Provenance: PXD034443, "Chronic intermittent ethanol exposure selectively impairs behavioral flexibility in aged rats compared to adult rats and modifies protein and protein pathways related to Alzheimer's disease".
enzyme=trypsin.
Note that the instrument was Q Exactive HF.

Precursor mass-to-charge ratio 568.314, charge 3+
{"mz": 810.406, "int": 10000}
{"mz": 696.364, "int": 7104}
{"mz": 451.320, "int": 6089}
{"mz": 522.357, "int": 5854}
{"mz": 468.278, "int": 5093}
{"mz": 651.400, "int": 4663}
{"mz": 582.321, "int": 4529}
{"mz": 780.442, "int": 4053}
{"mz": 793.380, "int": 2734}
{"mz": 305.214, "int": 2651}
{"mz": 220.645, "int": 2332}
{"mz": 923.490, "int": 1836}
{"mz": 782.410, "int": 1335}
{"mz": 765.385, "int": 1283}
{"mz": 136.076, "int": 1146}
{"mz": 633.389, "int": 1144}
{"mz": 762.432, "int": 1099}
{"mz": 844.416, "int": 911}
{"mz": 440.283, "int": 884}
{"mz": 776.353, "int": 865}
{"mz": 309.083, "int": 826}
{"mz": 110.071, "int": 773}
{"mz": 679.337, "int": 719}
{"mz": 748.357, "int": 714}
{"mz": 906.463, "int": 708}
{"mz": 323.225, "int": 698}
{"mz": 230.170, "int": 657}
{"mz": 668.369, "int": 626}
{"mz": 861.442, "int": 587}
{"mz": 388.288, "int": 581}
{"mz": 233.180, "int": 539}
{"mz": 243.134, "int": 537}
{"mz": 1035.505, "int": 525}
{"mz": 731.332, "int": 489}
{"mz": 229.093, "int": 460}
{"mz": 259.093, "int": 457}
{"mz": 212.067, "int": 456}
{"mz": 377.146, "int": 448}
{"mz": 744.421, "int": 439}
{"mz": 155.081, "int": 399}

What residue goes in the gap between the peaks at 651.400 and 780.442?
The distance between the peaks is 129.042, which fits the residue mass of glutamate (E), 129.043.

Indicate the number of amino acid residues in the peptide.
The peptide has 9 residues.

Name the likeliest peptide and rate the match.
[+304.2071]-YNNNLEEAK[+304.2071] (prob. 99%)

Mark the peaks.
y1+ at 451.320; y2+ at 522.357; y3+ at 651.400; y4+ at 780.442; b1+ at 468.278; b2+ at 582.321; b3+ at 696.364; b4+ at 810.406; b5+ at 923.490; y3-H2O+ at 633.389; y4-H2O+ at 762.432; b3-NH3+ at 679.337; b4-NH3+ at 793.380; b5-NH3+ at 906.463; b6-NH3+ at 1035.505; a1+ at 440.283; a3+ at 668.369; a4+ at 782.410; internal-NN at 229.093; internal-LE at 243.134; internal-EE at 259.093; immonium Y at 136.076; intact tag at 305.214

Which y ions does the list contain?
y1, y2, y3 and y4.

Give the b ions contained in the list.
b1, b2, b3, b4 and b5.

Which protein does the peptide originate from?
P-type phospholipid transporter (Abcb1a, A0A9K3Y745), residues 269 to 277; the same sequence is also encoded elsewhere (other genes: 2).